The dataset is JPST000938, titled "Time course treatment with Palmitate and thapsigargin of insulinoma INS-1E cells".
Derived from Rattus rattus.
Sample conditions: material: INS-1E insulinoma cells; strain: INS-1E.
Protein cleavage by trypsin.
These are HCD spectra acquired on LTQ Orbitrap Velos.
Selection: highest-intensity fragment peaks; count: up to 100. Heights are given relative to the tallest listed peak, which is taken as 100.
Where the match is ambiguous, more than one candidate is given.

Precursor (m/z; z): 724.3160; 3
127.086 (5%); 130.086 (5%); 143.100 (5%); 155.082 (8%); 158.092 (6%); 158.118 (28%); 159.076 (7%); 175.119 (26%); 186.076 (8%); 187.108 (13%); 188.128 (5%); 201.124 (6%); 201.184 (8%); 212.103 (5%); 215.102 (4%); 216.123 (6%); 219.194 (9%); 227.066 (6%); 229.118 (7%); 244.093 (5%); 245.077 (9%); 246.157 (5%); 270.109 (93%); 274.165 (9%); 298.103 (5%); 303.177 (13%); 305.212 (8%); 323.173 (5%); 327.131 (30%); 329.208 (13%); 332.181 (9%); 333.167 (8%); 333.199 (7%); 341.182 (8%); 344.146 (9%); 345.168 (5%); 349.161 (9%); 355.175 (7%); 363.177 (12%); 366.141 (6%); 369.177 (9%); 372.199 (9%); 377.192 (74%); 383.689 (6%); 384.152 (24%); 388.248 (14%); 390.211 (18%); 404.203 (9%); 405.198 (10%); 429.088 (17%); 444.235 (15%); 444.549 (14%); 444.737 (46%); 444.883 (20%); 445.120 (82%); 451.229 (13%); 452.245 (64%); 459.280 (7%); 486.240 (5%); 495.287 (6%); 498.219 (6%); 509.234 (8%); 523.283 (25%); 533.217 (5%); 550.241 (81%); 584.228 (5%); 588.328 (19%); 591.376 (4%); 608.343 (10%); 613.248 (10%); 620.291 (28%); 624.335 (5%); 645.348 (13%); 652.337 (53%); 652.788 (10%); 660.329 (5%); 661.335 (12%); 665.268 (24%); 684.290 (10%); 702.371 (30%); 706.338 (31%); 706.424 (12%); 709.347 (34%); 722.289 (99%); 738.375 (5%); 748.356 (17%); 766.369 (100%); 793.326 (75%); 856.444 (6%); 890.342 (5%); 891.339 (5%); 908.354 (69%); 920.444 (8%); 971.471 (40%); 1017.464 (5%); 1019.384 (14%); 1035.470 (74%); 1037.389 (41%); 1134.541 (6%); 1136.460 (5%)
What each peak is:
127.086 → int. GP-CO
155.082 → int. GP
158.092 → y1-NH3+
175.119 → y1+
187.108 → int. DV-CO
201.124 → int. VE-CO
212.103 → int. GGP
215.102 → int. DV
227.066 → int. ED-H2O
229.118 → int. VE
244.093 → int. EGG
245.077 → int. ED
246.157 → y2+
270.109 → int. PGD
303.177 → y3+
305.212 → tag ion
327.131 → int. GPGD
344.146 → int. DVE
369.177 → int. PGDV
372.199 → y4-H2O+
390.211 → y4+
452.245 → b1+
459.280 → b2-CH4SO+
495.287 → a2+
498.219 → int. PGDVE
523.283 → b2+
533.217 → y5-NH3+
550.241 → y5+
588.328 → b3-CH4SO+
613.248 → int. PGDVED
624.335 → a3+
645.348 → b4-CH4SO+
652.337 → b3+
665.268 → y6+
702.371 → b5-CH4SO+
709.347 → b4+
722.289 → y7+
738.375 → a5+
748.356 → b5-H2O+
766.369 → b5+
793.326 → y8+
856.444 → b7-CH4SO+
890.342 → y9-H2O+
891.339 → y9-NH3+
908.354 → y9+
920.444 → b7+
971.471 → b8-CH4SO+
1017.464 → b8-H2O+
1019.384 → y10-H2O+
1035.470 → b8+
1037.389 → y10+
1134.541 → b9+
1136.460 → y11+
Proposed peptide: [iTRAQ8plex]-M[Oxidation]AEGGPGDVEDAGDC[Carbamidomethyl]SGAR
Match confidence: 0.99
Formula: C77[13C]7H135N26[15N]O36S2
Theoretical neutral mass: 2169.9210 Da
Bonds covered: 17 of 18
Protein: Armadillo repeat-containing X-linked protein 3 (Armcx3, Q5XID7)
Observed mass: 2169.926 Da
Residues the ladder does not order: P6-G7